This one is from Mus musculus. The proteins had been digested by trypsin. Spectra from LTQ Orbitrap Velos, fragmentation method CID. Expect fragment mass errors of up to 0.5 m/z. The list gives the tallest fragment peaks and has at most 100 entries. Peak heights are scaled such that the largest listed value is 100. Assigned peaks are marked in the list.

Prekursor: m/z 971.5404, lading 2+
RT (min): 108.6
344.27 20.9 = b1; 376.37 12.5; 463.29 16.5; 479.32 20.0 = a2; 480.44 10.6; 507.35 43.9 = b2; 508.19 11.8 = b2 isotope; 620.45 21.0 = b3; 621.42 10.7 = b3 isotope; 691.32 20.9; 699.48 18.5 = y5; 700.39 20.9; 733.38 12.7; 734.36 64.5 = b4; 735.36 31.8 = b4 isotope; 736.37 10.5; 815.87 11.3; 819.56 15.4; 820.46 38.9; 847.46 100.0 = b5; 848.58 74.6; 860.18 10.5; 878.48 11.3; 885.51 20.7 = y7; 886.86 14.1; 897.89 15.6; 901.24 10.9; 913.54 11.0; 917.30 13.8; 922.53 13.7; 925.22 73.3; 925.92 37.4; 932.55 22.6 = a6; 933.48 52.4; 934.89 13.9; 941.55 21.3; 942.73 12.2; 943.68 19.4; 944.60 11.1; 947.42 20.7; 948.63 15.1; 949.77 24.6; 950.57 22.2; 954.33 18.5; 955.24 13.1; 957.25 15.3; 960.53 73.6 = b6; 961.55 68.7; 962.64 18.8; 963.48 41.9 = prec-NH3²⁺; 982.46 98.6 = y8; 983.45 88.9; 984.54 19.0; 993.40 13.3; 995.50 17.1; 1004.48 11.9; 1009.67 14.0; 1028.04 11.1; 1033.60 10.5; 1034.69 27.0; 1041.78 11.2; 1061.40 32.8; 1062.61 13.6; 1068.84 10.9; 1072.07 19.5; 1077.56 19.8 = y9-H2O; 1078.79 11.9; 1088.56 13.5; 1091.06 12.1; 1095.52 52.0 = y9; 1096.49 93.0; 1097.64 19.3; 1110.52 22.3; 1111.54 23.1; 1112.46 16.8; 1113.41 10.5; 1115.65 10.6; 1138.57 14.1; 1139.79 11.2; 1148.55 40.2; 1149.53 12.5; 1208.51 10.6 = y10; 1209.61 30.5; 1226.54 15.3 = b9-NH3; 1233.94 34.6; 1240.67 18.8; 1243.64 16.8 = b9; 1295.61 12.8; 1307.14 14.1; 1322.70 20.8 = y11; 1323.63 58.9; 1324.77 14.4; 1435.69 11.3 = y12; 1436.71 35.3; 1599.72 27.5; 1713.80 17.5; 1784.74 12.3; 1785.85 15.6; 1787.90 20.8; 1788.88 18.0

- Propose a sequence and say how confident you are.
  [+229.1629]-NYLNILPGEFYITR
Confidence: very high

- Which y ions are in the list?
  y5, y7, y8, y9, y10, y11 and y12.

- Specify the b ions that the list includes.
  b1, b2, b3, b4, b5, b6 and b9.

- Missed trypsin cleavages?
  It has none.

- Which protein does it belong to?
  FERRY endosomal RAB5 effector complex subunit 3 (Ferry3, Q91YN0), residues 406 to 419; it is shared, with other genes numbering 1.